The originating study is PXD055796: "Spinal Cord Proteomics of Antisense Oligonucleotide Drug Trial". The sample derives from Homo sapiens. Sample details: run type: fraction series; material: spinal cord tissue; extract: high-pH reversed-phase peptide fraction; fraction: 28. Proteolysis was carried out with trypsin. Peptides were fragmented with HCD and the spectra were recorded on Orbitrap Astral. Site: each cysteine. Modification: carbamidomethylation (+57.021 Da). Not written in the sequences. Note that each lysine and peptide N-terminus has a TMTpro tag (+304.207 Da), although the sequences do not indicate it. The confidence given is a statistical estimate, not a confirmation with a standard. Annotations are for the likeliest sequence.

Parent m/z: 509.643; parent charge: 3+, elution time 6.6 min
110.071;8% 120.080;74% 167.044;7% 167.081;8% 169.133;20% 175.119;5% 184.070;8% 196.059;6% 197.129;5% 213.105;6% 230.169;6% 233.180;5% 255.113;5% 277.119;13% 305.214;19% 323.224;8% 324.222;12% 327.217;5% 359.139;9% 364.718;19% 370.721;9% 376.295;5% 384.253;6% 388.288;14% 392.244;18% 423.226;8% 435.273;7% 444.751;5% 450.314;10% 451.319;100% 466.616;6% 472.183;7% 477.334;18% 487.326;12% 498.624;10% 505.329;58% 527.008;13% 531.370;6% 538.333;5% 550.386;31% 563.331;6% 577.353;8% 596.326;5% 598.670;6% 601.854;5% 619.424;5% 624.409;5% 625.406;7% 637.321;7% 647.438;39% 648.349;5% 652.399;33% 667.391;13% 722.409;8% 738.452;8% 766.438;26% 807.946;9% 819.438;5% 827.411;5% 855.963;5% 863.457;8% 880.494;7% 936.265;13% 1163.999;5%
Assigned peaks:
451.319  y1
550.386  y2
647.438  y3
324.222  y3^2+
392.244  b1
505.329  b2
652.399  b3
766.438  b4
880.494  b5
863.457  b5-17
477.334  a2
624.409  a3
169.133  int(PV-28)
197.129  int(PV)
120.080  immonium F
305.214  whole tag
Peptide call: SLFNNPVK
Est. probability: 0.99
Lower-ranked matches: n/a
Intensity explained: 56%
Bond coverage: 7 of 7
Source protein: Asporin (ASPN, Q9BXN1)
Protein positions: 348-355
Species: Homo sapiens
Precursor neutral mass: 1525.907 Da
Cleavage: one end was not made by the enzyme